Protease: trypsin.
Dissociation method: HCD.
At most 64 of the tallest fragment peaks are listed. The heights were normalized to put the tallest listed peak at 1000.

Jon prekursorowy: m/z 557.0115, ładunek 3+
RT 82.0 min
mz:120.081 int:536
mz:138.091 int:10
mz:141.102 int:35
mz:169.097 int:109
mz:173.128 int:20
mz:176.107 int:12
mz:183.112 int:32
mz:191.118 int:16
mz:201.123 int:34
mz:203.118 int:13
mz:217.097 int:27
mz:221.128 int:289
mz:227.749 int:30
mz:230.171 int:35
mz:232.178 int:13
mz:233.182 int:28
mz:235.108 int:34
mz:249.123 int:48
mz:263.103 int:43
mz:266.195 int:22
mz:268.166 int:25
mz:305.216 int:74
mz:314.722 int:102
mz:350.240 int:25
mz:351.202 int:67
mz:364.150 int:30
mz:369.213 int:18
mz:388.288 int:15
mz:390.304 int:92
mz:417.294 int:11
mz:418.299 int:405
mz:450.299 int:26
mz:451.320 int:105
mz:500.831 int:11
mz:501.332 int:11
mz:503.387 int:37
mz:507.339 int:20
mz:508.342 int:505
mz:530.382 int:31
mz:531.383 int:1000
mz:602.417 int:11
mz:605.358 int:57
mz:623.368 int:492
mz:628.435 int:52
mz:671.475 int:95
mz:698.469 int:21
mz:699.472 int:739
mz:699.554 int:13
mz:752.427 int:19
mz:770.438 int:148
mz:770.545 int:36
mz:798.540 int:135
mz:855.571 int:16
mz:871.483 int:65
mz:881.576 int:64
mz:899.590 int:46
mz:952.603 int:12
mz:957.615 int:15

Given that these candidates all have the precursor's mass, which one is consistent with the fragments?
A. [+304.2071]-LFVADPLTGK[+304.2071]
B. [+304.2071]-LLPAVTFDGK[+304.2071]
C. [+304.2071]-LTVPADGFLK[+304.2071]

Pick B, [+304.2071]-LLPAVTFDGK[+304.2071]. The counts of b and y ions that match are 3 for A, 11 for B and 2 for C.

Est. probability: 99%
Fragment matches: imm F (120.081), PA-CO internal (141.102), PA internal (169.097), VT-CO internal (173.128), VT-H2O internal (183.112), VT internal (201.123), TF-CO internal (221.128), FD-CO internal (235.108), TF internal (249.123), FD internal (263.103), PAV internal (268.166), intact tag (305.216), TFD internal (364.150), PAVT internal (369.213), a_1 (390.304), b_1 (418.299), y_1 (451.320), a_2 (503.387), y_2 (508.342), b_2 (531.383), y_3-H2O (605.358), y_3 (623.368), b_3 (628.435), a_4 (671.475), b_4 (699.472), y_4-H2O (752.427), y_4 (770.438), a_5 (770.545), b_5 (798.540), y_5 (871.483), b_6-H2O (881.576), b_6 (899.590)